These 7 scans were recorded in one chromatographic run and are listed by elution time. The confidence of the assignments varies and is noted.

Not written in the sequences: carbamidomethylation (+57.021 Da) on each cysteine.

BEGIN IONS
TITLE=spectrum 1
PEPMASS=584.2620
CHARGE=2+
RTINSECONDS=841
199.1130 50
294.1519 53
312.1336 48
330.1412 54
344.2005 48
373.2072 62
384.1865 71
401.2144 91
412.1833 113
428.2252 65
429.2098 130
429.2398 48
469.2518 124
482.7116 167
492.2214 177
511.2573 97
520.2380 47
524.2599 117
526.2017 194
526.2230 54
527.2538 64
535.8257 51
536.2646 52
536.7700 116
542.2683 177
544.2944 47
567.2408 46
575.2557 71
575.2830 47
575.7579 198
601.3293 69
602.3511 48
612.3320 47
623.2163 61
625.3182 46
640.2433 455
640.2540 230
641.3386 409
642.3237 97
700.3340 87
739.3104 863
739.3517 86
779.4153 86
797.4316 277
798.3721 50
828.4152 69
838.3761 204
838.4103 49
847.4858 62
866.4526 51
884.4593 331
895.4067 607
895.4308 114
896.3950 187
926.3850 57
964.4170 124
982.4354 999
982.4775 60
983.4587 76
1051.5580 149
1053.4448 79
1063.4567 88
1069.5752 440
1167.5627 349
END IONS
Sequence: NASGVVNSS[+79.9663]PR
Posterior probability: 0.85
Close rivals: NASGVVNS[+79.9663]SPR, 0.15
Modified residues: phosphorylation on S9
Calculated mass: 1166.5081 Da
Backbone bonds with an ion: 6 of 10
Source protein: Macoilin (MACO1, Q8N5G2)
Peak identities (best match): y4 (526.2017) | y5 (640.2433) | y6 (739.3104) | y7 (838.3761) | y8 (895.4067) | y9 (982.4354) | b4 (330.1412) | b5 (429.2098) | b7 (642.3237) | y4-H3PO4 (428.2252) | y5-H3PO4 (542.2683) | y5-NH3 (623.2163) | y6-H3PO4 (641.3386) | y8-H3PO4 (797.4316) | y9-H3PO4 (884.4593) | y9-H2O (964.4170) | y9-H2O²⁺ (482.7116) | b4-H2O (312.1336) | b5-NH3 (412.1833) | b6-NH3 (511.2573) | b9-H3PO4 (798.3721) | b10-H3PO4 (895.4308) | a5 (401.2144) | parent-H2O²⁺ (575.2557) | parent-NH3²⁺ (575.7579)

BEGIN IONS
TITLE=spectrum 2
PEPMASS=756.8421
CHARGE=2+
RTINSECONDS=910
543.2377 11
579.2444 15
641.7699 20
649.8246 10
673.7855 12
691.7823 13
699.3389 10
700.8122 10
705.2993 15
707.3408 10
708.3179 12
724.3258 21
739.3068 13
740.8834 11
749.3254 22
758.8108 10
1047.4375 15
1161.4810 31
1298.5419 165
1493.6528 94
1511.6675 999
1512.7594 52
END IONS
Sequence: ITHNGETLY[+79.9663]EQK
Posterior probability: 0.85
Modified residues: phosphorylation on Y9
Calculated mass: 1511.6657 Da
Backbone bonds with an ion: 3 of 11
Source protein: Zinc finger protein 121 (ZNF121, P58317)
Peak identities: y8 (1047.4375) | y9 (1161.4810) | y10 (1298.5419) | y11-NH3²⁺ (691.7823)

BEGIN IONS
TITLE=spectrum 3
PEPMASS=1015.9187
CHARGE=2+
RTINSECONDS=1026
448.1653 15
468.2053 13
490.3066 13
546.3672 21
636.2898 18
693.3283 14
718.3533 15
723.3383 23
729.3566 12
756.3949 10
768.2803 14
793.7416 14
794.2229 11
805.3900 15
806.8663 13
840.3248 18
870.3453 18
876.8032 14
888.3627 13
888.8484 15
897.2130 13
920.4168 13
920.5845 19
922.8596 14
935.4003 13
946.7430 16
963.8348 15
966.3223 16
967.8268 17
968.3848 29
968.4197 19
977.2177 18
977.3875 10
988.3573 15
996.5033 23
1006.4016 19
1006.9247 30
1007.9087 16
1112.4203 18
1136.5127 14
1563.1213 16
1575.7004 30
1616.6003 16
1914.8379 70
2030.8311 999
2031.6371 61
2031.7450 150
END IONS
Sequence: SVST[+79.9663]PSEAGSQDSGDGAVGSR
Posterior probability: 0.35
Close rivals: SVS[+79.9663]TPSEAGSQDSGDGAVGSR, 0.20; SVSTPS[+79.9663]EAGSQDSGDGAVGSR, 0.15; S[+79.9663]VSTPSEAGSQDSGDGAVGSR, 0.10
Peak identities (best match): y8 (718.3533) | y9 (805.3900) | y10 (920.4168) | y19²⁺ (922.8596) | b7 (768.2803) | y18-H2O²⁺ (870.3453) | parent-H2O²⁺ (1006.9247)

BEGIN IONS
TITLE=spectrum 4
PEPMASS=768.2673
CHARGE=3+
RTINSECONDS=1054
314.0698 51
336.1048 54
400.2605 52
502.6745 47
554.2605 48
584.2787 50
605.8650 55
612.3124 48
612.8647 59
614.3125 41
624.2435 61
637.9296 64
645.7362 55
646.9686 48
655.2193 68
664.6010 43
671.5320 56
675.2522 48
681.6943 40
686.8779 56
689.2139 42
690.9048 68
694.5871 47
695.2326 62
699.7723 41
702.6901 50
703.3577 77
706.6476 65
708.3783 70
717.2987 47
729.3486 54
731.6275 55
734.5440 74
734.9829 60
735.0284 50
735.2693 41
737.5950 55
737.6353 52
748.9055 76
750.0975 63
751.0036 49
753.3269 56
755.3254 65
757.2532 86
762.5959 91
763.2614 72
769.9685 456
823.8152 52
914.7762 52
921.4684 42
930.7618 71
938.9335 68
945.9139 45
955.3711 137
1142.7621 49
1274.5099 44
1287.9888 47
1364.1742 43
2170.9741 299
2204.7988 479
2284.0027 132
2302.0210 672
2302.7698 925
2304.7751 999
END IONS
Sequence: ESES[+79.9663]DQEQEEEIDMTS[+79.9663]EK
Posterior probability: 0.20
Close rivals: ES[+79.9663]ESDQEQEEEIDMTS[+79.9663]EK, 0.15; ESESDQEQEEEIDMT[+79.9663]S[+79.9663]EK, 0.10; ESES[+79.9663]DQEQEEEIDMT[+79.9663]SEK, 0.10
Peak identities (best match): y5 (675.2522) | y10²⁺ (645.7362) | parent-NH3³⁺ (762.5959) | parent (2302.7698)

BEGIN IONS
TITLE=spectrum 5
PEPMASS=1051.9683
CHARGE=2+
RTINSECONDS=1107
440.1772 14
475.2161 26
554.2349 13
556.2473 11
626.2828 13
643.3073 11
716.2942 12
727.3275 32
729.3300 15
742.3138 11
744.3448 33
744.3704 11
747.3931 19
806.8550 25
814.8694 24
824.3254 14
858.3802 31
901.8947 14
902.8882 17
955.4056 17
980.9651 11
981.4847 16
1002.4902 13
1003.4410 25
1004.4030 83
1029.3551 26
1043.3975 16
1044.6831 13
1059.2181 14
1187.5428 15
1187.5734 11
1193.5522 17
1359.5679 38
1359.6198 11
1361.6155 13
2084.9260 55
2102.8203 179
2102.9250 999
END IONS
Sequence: SNVSSPATPTASSSSSTT[+79.9663]PTR
Posterior probability: 0.70
Close rivals: SNVSSPATPTASSSSSTTPT[+79.9663]R, 0.15
Source protein: TP53-binding protein 1 (TP53BP1, Q12888)
Peak identities (best match): y4 (554.2349) | y6 (742.3138) | y13 (1359.5679) | y16²⁺ (814.8694) | y17²⁺ (858.3802) | y18²⁺ (901.8947) | b5 (475.2161) | b7 (643.3073) | b8 (744.3448) | b13 (1187.5428) | b15 (1361.6155) | b7-NH3 (626.2828) | b8-NH3 (727.3275) | parent (2102.9250)

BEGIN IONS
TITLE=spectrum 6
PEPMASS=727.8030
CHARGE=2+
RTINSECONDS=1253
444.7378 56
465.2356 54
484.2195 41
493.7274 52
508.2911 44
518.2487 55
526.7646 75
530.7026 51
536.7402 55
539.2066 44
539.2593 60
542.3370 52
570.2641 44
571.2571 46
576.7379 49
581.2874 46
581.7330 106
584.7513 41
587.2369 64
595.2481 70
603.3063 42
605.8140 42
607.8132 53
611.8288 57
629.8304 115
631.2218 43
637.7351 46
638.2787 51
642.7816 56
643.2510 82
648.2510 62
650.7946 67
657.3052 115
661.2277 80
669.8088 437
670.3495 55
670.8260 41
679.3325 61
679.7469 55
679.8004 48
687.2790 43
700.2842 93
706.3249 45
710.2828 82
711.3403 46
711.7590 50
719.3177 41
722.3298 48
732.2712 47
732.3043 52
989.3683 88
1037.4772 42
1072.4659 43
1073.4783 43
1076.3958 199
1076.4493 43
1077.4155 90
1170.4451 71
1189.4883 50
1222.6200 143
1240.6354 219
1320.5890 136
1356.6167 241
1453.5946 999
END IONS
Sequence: GLNSS[+79.9663]FETS[+79.9663]PKK
Posterior probability: 0.45
Close rivals: GLNS[+79.9663]SFETS[+79.9663]PKK, 0.35; GLNSSFET[+79.9663]S[+79.9663]PKK, 0.05
Source protein: Serine/threonine-protein kinase VRK3 (VRK3, Q8IV63)
Peak identities (best match): y4 (539.2593) | y9 (1170.4451) | y5-H3PO4 (542.3370) | y9-H3PO4 (1072.4659) | y9-H3PO4²⁺ (536.7402) | y9-H3PO4 13C (1073.4783)

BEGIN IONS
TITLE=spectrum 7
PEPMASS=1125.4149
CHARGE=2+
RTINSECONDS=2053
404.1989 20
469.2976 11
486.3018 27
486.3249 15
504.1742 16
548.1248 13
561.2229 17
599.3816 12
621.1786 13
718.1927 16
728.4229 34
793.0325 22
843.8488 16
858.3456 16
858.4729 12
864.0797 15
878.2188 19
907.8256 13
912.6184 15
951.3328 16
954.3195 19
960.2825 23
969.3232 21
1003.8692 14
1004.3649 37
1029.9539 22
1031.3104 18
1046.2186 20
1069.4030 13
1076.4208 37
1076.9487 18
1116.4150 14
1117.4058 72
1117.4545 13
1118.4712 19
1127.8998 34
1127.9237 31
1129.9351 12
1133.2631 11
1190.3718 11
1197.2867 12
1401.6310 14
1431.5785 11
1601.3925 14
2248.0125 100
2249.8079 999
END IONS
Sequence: QDCCGNCSDS[+79.9663]EEELPTRL
Posterior probability: 0.50
Close rivals: QDCCGNCS[+79.9663]DSEEELPTRL, 0.35
Source protein: G protein-coupled receptor kinase 6 (GRK6, P43250)
Peak identities (best match): y4 (486.3018) | y5 (599.3816) | y6 (728.4229) | y14²⁺ (843.8488) | y16²⁺ (1003.8692) | b5 (621.1786) | b6-NH3 (718.1927) | b7-NH3 (878.2188) | parent-H3PO4²⁺ (1076.4208) | parent-H2O²⁺ (1116.4150) | parent (2249.8079)

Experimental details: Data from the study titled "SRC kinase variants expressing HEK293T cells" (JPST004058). organism=Homo sapiens. Conditions of this sample: strain: HEK293T; material: cell lysate; extract: TiO2 phosphopeptide enrichment. Proteins were subjected to digestion with trypsin.